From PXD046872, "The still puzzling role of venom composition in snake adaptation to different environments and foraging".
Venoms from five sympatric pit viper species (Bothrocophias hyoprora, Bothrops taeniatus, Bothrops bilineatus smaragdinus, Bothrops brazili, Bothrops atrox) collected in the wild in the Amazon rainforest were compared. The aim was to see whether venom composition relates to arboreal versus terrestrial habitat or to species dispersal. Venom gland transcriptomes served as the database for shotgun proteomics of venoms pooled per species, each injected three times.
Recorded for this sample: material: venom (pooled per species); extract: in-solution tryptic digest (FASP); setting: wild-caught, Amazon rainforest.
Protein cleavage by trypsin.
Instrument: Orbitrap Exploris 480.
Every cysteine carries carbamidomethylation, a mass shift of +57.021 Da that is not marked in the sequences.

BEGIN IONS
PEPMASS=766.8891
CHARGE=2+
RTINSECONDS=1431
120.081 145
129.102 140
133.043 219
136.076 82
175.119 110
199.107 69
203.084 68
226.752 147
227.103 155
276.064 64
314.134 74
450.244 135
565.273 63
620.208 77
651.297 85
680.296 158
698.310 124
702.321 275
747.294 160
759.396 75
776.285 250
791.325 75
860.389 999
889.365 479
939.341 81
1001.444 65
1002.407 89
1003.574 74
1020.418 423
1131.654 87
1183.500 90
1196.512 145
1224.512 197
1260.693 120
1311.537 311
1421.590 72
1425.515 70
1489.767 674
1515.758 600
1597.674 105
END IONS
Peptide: [Carbamyl]-NDEKDKDIMLIR
Confidence: 25%
Precursor neutral mass: 1531.764 Da
Peak annotations: y1 at 175.119 | b8 at 1001.444 | y8 at 1003.574 | y9 at 1131.654 | y10 at 1260.693